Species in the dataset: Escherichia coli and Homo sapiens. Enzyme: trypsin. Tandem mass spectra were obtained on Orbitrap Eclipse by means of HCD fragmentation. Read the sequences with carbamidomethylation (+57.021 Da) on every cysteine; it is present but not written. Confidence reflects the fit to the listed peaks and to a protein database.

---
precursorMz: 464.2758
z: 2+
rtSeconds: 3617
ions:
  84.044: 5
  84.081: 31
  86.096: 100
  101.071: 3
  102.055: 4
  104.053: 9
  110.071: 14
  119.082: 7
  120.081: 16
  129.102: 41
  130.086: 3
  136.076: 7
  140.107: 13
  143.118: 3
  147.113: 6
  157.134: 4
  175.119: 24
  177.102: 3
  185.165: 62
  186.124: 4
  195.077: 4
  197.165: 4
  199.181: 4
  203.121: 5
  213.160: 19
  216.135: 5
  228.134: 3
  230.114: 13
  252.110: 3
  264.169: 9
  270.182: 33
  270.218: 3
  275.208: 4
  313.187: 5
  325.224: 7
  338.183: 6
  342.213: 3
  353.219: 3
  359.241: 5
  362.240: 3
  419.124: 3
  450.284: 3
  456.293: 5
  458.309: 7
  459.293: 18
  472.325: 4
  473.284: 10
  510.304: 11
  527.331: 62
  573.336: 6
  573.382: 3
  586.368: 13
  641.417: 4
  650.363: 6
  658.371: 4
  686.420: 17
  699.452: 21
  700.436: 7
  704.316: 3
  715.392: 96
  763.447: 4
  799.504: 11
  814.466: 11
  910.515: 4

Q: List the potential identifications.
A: LVGMPAK[+56.0262]R
Confidence in the match: very likely, 90%
Other possibilities: none

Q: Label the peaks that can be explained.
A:
175.119,y1
359.241,y2
527.331,y4
264.169,y4^2
658.371,y5
715.392,y6
814.466,y7
213.160,b2
270.182,b3
342.213,y2-NH3
510.304,y4-NH3
185.165,a2
353.219,int PAK[+56.0262]
86.096,immonium L/I
104.053,immonium M